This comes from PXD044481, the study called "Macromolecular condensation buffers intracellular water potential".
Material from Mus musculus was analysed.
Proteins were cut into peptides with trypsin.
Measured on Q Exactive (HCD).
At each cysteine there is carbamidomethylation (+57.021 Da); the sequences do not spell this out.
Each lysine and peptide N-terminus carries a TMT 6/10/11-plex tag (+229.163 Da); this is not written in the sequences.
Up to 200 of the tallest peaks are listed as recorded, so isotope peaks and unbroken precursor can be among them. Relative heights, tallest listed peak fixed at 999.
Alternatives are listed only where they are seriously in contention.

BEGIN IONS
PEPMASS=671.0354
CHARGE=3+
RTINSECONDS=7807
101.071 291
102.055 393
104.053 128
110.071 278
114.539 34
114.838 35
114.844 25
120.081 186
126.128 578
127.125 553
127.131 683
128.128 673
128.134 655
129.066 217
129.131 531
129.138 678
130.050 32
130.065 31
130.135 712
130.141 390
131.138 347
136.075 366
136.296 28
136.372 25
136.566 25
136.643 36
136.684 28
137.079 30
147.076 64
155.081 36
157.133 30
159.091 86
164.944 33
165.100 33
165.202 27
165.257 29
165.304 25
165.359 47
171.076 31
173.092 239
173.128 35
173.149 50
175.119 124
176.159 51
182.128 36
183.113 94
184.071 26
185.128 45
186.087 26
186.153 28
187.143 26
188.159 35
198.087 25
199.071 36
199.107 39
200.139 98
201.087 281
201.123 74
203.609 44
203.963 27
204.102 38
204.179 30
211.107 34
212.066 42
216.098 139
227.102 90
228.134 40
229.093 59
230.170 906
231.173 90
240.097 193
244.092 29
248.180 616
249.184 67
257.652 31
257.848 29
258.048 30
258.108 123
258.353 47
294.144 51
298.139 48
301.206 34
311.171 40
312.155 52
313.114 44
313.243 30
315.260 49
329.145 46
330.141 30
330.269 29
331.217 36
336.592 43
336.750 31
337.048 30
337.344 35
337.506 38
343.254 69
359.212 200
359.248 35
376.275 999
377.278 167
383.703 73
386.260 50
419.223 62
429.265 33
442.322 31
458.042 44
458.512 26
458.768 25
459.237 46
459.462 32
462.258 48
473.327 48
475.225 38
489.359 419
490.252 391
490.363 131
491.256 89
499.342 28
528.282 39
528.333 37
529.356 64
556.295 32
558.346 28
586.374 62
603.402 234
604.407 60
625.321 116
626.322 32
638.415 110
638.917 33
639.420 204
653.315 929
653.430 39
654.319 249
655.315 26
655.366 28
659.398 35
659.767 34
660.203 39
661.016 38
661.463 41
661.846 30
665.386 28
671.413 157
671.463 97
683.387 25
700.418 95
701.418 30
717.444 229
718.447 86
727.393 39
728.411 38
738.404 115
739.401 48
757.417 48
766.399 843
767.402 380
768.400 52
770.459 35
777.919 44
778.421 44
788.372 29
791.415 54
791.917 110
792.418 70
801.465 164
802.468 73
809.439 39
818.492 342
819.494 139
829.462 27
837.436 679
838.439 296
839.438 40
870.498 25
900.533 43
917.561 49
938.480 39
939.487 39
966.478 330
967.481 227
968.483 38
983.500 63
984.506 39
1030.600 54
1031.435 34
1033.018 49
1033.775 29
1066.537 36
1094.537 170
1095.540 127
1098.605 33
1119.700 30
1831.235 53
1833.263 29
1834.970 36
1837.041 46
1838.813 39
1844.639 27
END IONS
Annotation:
- 376.275: y1
- 489.359: y2
- 603.402: y3
- 717.444: y4
- 818.492: y5
- 917.561: y6
- 359.212: b1
- 490.252: b2
- 653.315: b3
- 766.399: b4
- 837.436: b5
- 966.478: b6
- 1094.537: b7
- 359.248: y1-NH3
- 586.374: y3-NH3
- 700.418: y4-NH3
- 801.465: y5-NH3
- 900.533: y6-NH3
- 331.217: a1
- 462.258: a2
- 625.321: a3
- 738.404: a4
- 809.439: a5
- 938.480: a6
- 1066.537: a7
- 157.133: internal LA-CO
- 173.092: internal AE-CO
- 173.128: internal VT-CO
- 183.113: internal VT-H2O
- 185.128: internal LA
- 198.087: internal TN-H2O
- 200.139: internal QV-CO
- 201.087: internal AE
- 201.123: internal VT
- 216.098: internal TN
- 228.134: internal QV
- 229.093: internal NN
- 240.097: internal EQ-H2O
- 258.108: internal EQ
- 329.145: internal AEQ
- 330.141: internal TNN
- 101.071: imm. Q
- 102.055: imm. E
- 104.053: imm. M
- 136.075: imm. Y
- 230.170: intact tag
- 126.128: reporter ion
- 127.125: reporter ion
- 127.131: reporter ion
- 128.128: reporter ion
- 128.134: reporter ion
- 129.131: reporter ion
- 129.138: reporter ion
- 130.135: reporter ion
- 130.141: reporter ion
- 131.138: reporter ion
- 231.173: intact tag isotope
- 377.278: y1 isotope
- 490.363: y2 isotope
- 491.256: b2 isotope
- 604.407: y3 isotope
- 626.322: a3 isotope
- 654.319: b3 isotope
- 701.418: y4-NH3 isotope
- 718.447: y4 isotope
- 739.401: a4 isotope
- 767.402: b4 isotope
- 768.400: b4 2nd isotope
- 802.468: y5-NH3 isotope
- 819.494: y5 isotope
- 838.439: b5 isotope
- 839.438: b5 2nd isotope
- 939.487: a6 isotope
- 967.481: b6 isotope
- 968.483: b6 2nd isotope
- 1095.540: b7 isotope
Proposed sequence: EMYLAEQVTNNLK [99%]
Chemical formula: C83[13C]8H149N19[15N]2O27S
Calculated monoisotopic mass: 2010.0862 Da
Matched intensity: 74%
Cleavages seen: 12 of 12
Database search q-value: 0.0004
Protein match: Bromodomain-containing protein 7 (Brd7, O88665)
Organism: Mus musculus
Order taken from the database: none